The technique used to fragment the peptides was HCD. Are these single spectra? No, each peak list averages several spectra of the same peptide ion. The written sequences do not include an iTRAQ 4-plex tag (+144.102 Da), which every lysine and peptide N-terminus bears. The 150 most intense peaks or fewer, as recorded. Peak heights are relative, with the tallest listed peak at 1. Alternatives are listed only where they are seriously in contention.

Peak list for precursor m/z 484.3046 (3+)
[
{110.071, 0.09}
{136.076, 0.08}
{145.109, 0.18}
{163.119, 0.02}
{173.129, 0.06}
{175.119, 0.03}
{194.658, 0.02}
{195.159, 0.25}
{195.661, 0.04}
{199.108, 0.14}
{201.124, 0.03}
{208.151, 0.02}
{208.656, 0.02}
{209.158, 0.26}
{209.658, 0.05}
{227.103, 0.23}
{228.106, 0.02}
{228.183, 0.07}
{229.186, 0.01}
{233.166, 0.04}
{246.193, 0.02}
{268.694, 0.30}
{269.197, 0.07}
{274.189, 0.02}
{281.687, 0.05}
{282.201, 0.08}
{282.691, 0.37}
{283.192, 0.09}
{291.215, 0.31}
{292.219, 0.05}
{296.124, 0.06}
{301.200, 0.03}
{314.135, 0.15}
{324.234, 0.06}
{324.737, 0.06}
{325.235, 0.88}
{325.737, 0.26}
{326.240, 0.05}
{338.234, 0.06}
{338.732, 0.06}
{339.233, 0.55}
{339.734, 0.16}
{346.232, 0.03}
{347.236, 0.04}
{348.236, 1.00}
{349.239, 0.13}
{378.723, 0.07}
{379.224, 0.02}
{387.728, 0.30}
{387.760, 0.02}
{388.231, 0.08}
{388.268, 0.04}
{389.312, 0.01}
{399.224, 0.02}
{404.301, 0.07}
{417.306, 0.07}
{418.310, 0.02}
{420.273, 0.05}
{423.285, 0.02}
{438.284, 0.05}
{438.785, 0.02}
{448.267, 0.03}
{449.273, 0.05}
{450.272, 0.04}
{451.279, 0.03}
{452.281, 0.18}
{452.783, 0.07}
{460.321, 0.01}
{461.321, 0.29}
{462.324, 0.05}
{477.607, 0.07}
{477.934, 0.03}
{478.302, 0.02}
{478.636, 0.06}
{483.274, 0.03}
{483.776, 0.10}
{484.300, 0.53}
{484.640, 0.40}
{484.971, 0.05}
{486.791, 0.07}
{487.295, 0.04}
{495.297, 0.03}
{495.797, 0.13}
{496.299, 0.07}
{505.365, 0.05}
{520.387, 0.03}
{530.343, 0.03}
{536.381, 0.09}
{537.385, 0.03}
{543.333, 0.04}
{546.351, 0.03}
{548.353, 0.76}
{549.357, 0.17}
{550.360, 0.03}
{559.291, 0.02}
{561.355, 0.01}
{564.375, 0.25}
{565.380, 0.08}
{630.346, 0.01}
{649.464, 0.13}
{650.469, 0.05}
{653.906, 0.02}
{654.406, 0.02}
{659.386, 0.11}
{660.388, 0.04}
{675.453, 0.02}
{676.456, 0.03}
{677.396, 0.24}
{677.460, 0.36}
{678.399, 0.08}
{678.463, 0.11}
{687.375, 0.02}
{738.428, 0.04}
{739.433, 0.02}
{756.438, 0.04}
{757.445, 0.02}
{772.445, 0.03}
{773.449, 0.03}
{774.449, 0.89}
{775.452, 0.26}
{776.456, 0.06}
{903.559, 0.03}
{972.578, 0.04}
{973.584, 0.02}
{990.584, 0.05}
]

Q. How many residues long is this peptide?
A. It contains 9 residues.

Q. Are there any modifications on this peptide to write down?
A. No, none.

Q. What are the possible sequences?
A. KFIPESIGK
Conf.: 0.99
Lower-ranked matches: none in contention

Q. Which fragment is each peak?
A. 145.11 = tag ion, 173.13 = internal-SI-CO, 199.11 = internal-PE-CO, 201.12 = internal-SI, 209.16 = b1²⁺, 209.66 = b1²⁺ M+1, 227.10 = internal-PE, 228.11 = internal-PE M+1, 274.19 = y1-NH3, 282.69 = b2²⁺, 283.19 = b2²⁺ M+1, 291.22 = y1, 292.22 = y1 M+1, 296.12 = internal-PES-H2O, 314.14 = internal-PES, 339.23 = b3²⁺, 339.73 = b3²⁺ M+1, 348.24 = y2, 349.24 = y2 M+1, 378.72 = y6-H2O²⁺, 379.22 = y6-H2O²⁺ M+1, 387.73 = y6²⁺, 387.76 = b4²⁺, 388.23 = y6²⁺ M+1, 389.31 = a1, 417.31 = b1, 418.31 = b1 M+1, 452.28 = b5²⁺, 452.78 = b5²⁺ M+1, 461.32 = y3, 462.32 = y3 M+1, 478.30 = precursor-H2O³⁺, 484.30 = precursor³⁺, 484.64 = precursor³⁺ M+1, 484.97 = precursor³⁺ M+2, 486.79 = b6-H2O²⁺, 487.30 = b6-H2O²⁺ M+1, 495.80 = b6²⁺, 496.30 = b6²⁺ M+1, 530.34 = y4-H2O, 536.38 = a2, 537.39 = a2 M+1, 543.33 = b7-H2O²⁺, 548.35 = y4, 549.36 = y4 M+1, 550.36 = y4 M+2, 564.38 = b2, 565.38 = b2 M+1, 649.46 = a3, 650.47 = a3 M+1, 659.39 = y5-H2O, 660.39 = y5-H2O M+1, 677.40 = y5, 677.46 = b3, 678.40 = y5 M+1, 678.46 = b3 M+1, 756.44 = y6-H2O, 757.45 = y6-H2O M+1, 774.45 = y6, 775.45 = y6 M+1, 776.46 = y6 M+2, 903.56 = b5, 972.58 = b6-H2O, 973.58 = b6-H2O M+1, 990.58 = b6

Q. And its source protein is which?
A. Small ribosomal subunit protein eS1 (RPS3A, O97313), residues 187 to 195.

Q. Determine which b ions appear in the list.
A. b1, b2, b3, b4, b5 and b6.